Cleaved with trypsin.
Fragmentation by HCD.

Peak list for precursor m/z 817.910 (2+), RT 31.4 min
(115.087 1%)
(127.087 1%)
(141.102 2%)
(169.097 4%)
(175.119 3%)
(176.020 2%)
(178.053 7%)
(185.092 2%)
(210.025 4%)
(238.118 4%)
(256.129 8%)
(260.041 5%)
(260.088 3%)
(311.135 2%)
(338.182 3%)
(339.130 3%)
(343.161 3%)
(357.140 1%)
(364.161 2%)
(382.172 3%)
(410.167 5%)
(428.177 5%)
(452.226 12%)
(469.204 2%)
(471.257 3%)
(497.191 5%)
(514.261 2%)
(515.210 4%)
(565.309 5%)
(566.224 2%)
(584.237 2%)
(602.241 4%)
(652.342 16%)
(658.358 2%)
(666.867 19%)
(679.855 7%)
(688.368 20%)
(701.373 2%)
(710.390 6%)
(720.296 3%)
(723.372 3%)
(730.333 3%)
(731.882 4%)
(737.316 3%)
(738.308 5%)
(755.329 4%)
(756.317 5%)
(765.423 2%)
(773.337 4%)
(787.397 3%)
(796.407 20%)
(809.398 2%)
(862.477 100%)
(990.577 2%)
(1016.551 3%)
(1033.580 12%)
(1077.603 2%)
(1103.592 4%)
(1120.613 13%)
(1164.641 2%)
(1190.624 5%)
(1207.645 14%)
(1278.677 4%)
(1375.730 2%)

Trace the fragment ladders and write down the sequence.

The neutral mass is 1633.805 Da for the 2+ precursor at m/z 817.910.

Here is the y series, read from the C-terminus and starting from water plus a proton (19.018):
y1 175.119: +156.101 = R
y2 338.182: +163.063 = Y
y3 452.226: +114.044 = N
y4 565.309: +113.083 = L/I
y5 652.342: +87.033 = S
y6 765.423: +113.081 = L/I
y7 862.477: +97.054 = P
y8 1033.580: +171.103 = K(+43.01)
y9 1120.613: +87.033 = S
y10 1207.645: +87.032 = S
y11 1278.677: +71.032 = A
y12 1375.730: +97.053 = P
The whole peptide (MH+) lies 259.08 above the last y ion, matching perhaps C(+57.02) + V, or M + Q (order unknown)

b series, N-terminal end first, starting from the mass of a proton (1.007):
b? 260.088: +259.081 = perhaps C(+57.02) + V, or M + Q (order unknown)
b? 357.140: +97.052 = P
b? 428.177: +71.037 = A
b? 515.210: +87.033 = S
b? 602.241: +87.031 = S
b? 773.337: +171.096 = K(+43.01)

Result: [gap 259.081]PASSK[Carbamyl]PLSLNYR, incomplete where a mass is shown. L = Leu or Ile.

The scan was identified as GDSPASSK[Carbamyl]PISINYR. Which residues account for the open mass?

GDS weighs 259.080, for the gap of 259.081.
The whole peptide comes to 1633.806 Da, against 1633.805 measured.

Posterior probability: 90%
Assignments:
y1 175.119
y2 338.182
y3 452.226
y4 565.309
y5 652.342
y6 765.423
y7 862.477
y8 1033.580
y9 1120.613
y10 1207.645
y11 1278.677
y12 1375.730
y12 2+ 688.368
y13 2+ 731.882
b3 260.088
b4 357.140
b5 428.177
b6 515.210
b7 602.241
b8 773.337
y8-NH3 1016.551
y9-NH3 1103.592
y10-NH3 1190.624
y12-NH3 2+ 679.855
y13-NH3 2+ 723.372
b4-H2O 339.130
b5-H2O 410.167
b7-H2O 584.237
b8-H2O 755.329
b8-NH3 756.317
parent-NH3 2+ 809.398
internal-PA-CO 141.102
internal-PA 169.097
internal-SP 185.092
internal-SPA-H2O 238.118
internal-SPA 256.129
internal-SPAS 343.161
internal-PASSK[Carbamyl] 514.261